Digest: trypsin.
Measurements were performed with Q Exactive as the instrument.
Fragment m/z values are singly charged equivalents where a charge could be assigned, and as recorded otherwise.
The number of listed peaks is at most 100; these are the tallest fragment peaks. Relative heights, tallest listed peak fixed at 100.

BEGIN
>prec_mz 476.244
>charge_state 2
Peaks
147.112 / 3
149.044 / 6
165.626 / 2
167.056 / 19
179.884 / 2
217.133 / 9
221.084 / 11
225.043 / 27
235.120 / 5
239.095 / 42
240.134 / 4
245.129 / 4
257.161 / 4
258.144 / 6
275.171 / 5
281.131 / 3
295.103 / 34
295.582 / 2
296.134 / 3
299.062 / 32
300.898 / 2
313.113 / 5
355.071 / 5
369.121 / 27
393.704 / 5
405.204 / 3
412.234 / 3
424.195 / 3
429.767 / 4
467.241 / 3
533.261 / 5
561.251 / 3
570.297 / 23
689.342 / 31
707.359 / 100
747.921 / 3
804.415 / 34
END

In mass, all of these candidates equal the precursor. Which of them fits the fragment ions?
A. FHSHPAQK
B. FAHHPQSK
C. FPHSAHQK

C, FPHSAHQK. Matched b and y ions by option: 3 for A, 2 for B and 7 for C.

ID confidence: almost certain
Labelled peaks: 147.112 (y1), 275.171 (y2), 412.234 (y3), 570.297 (y5), 707.359 (y6), 804.415 (y7), 245.129 (b2), 257.161 (y2-H2O), 258.144 (y2-NH3), 689.342 (y6-H2O), 393.704 (y7-H2O^2+), 217.133 (a2), 467.241 (prec-H2O^2+), 235.120 (int(PH)), 296.134 (int(HSA)), 424.195 (int(SAHQ))